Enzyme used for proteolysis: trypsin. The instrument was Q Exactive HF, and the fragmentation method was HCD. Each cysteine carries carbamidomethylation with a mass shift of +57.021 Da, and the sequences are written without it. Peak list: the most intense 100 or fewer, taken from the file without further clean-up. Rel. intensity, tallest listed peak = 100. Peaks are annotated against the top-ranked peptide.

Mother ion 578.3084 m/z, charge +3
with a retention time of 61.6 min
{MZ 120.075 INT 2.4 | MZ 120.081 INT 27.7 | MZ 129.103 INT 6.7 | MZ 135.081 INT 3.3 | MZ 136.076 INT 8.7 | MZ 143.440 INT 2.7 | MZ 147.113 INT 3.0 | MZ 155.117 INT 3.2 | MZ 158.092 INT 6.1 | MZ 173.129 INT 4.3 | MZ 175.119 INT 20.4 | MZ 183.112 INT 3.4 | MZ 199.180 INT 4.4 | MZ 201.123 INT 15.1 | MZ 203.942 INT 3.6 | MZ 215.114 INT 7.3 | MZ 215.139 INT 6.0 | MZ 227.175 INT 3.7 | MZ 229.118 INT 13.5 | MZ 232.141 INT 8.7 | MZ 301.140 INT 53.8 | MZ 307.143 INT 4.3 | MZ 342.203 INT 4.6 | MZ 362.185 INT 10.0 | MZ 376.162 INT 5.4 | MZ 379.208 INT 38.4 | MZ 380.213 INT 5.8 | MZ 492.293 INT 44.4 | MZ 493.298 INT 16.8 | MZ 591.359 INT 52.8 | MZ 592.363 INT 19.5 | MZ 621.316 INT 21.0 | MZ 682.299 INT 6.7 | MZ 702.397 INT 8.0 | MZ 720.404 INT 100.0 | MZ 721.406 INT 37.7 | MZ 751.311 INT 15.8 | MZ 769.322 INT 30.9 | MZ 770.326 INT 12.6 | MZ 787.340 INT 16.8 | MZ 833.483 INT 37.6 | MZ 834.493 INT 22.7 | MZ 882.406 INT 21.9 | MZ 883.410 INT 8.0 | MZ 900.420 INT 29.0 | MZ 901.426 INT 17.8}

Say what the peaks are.
120.081 [imm. F]; 136.076 [imm. Y]; 158.092 [y1-NH3+]; 173.129 [internal SL-CO]; 175.119 [y1+]; 183.112 [internal SL-H2O]; 199.180 [internal LI-CO]; 201.123 [internal SL]; 215.114 [y2-NH3+]; 227.175 [internal LI]; 229.118 [internal EV]; 232.141 [y2+]; 307.143 [b6++]; 342.203 [internal IEV]; 362.185 [y3-NH3+]; 379.208 [y3+]; 380.213 [y3+ M+1]; 492.293 [y4+]; 493.298 [y4+ M+1]; 591.359 [y5+]; 592.363 [y5+ M+1]; 621.316 [b12++]; 682.299 [b7-H2O+]; 702.397 [y6-H2O+]; 720.404 [y6+]; 721.406 [y6+ M+1]; 769.322 [b8-H2O+]; 770.326 [b8-H2O+ M+1]; 787.340 [b8+]; 833.483 [y7+]; 834.493 [y7+ M+1]; 882.406 [b9-H2O+]; 883.410 [b9-H2O+ M+1]; 900.420 [b9+]; 901.426 [b9+ M+1]

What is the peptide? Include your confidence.
YHSGPASSLIEVLFGR 0.99